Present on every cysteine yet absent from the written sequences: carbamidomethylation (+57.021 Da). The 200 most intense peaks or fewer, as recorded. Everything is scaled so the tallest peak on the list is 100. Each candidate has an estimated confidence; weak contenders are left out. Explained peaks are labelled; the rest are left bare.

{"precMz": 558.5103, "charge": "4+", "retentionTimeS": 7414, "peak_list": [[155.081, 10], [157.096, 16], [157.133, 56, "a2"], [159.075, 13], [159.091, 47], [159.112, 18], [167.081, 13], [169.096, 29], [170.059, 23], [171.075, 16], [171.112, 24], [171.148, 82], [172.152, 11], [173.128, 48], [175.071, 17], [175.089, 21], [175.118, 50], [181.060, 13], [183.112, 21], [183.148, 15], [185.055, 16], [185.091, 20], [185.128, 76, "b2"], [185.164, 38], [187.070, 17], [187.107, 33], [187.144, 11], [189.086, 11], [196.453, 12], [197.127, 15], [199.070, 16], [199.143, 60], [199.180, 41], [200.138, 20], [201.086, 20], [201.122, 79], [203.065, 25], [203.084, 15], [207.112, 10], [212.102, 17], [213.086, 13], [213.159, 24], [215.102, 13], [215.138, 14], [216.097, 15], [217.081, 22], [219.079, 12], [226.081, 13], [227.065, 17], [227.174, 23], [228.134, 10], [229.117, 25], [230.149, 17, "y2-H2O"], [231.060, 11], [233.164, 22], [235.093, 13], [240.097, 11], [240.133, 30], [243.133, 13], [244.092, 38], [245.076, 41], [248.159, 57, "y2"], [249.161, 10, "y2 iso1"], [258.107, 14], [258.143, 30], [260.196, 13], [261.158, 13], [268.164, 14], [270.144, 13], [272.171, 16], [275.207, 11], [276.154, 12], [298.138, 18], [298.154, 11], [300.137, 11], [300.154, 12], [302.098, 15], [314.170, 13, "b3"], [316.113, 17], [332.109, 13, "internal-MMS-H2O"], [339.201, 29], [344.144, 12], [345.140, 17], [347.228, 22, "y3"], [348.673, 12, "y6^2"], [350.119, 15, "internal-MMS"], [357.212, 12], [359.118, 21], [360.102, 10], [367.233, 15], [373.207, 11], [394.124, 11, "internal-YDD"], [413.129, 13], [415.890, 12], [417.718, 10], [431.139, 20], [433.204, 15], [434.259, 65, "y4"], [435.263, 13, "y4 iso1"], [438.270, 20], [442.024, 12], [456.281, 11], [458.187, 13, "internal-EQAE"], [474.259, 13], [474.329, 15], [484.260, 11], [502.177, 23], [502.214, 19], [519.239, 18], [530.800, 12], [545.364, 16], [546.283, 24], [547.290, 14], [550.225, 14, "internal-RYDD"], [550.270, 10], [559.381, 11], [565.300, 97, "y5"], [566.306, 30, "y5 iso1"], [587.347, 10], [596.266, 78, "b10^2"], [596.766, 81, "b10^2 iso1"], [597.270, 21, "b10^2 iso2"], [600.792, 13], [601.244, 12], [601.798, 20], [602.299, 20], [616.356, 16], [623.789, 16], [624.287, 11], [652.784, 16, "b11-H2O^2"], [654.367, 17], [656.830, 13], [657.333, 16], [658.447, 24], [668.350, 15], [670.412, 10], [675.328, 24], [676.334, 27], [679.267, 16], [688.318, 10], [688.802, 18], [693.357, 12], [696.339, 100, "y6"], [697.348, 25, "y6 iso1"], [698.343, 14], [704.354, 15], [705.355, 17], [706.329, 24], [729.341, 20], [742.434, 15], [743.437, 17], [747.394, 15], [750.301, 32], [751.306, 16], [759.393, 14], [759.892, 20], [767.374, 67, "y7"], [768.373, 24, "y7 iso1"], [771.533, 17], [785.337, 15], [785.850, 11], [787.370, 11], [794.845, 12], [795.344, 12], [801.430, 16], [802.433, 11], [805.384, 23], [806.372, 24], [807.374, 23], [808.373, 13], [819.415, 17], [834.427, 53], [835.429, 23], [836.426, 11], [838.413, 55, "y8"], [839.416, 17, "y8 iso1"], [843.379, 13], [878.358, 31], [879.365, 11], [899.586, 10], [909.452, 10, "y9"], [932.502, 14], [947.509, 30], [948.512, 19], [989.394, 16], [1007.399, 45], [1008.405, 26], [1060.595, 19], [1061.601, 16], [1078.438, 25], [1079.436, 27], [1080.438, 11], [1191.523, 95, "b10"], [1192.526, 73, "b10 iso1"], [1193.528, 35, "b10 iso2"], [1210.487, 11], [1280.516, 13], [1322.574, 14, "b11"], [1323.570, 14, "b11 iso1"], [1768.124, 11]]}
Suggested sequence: LAEQAERYDDMAAAMMSVTK (confidence 90%)
Formula: C92H151N25O33S3
Calculated monoisotopic mass: 2230.0068 Da
Mass error: +2.4 ppm
Explained intensity: 28%
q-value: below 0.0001
Protein match: Tyrosine 3-monooxygenase/tryptophan 5-monooxygenase activation protein, beta polypeptide like (LOC115567184, A0A671V5M6)
Protein positions: 15-34
Observed mass: 2230.012 Da
Stretches of unproven order: L1-A2, Q4-D10, T19-K20

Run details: Sample: Sparus aurata. The sample: material: skin mucus; treatment: hypoxia. Digestion enzyme: trypsin. Instrument used: Q Exactive.